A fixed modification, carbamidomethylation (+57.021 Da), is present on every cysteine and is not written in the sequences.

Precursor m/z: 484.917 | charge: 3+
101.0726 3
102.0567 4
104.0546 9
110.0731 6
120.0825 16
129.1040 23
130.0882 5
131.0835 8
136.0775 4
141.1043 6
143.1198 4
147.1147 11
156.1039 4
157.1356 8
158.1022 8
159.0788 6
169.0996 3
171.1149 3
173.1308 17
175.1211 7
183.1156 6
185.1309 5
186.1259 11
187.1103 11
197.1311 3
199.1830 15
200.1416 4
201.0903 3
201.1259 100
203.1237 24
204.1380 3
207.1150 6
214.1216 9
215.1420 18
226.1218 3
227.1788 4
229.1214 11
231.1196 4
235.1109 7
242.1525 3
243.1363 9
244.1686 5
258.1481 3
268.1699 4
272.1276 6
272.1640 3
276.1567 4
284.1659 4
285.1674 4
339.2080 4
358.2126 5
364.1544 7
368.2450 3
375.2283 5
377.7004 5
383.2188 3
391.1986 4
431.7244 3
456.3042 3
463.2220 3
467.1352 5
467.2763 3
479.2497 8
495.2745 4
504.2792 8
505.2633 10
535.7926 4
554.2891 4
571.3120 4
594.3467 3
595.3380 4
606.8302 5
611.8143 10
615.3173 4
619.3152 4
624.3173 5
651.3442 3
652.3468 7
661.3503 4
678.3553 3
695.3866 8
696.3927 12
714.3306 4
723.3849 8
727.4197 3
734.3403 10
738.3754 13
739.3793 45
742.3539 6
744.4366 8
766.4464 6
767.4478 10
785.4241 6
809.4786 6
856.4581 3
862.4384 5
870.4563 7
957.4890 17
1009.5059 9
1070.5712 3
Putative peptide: MVNVFKDDISER
Estimated probability: 0.99
Modified residues: none; Chemical formula: C62H101N17O21S; Calculated mass: 1451.7079 Da; Share of listed intensity explained: 16%; Cleavages seen: 9 of 11; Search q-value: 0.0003; Residues the ladder does not order: N3-V4, S10-E11
Explained peaks: 203.1237 -> a2, 120.0825 -> immonium F, 734.3403 -> y6, 611.8143 -> y10++, 104.0546 -> immonium M, 1009.5059 -> y8, 504.2792 -> y4, 175.1211 -> y1, 652.3468 -> y11-H2O++, 862.4384 -> y7, 231.1196 -> b2, 661.3503 -> y11++, 391.1986 -> y3, 102.0567 -> immonium E, 619.3152 -> y5, 431.7244 -> y7++
Probable second peptide in the scan: IEAAISFVEHNPK (3+, m/z 485.60): 147.1147 -> y1, 243.1363 -> b2, 244.1686 -> y2, 358.2126 -> y3, 495.2745 -> y4, 624.3173 -> y5, 723.3849 -> y6, 870.4563 -> y7, 957.4890 -> y8, 1070.5712 -> y9

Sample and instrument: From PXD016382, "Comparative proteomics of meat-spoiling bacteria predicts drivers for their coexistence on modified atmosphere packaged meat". Experimental condition: material: bacterial cells; medium: meat simulation medium; time: exponential growth phase. The sample was digested using trypsin. How were the spectra acquired? On Q Exactive HF-X, using HCD.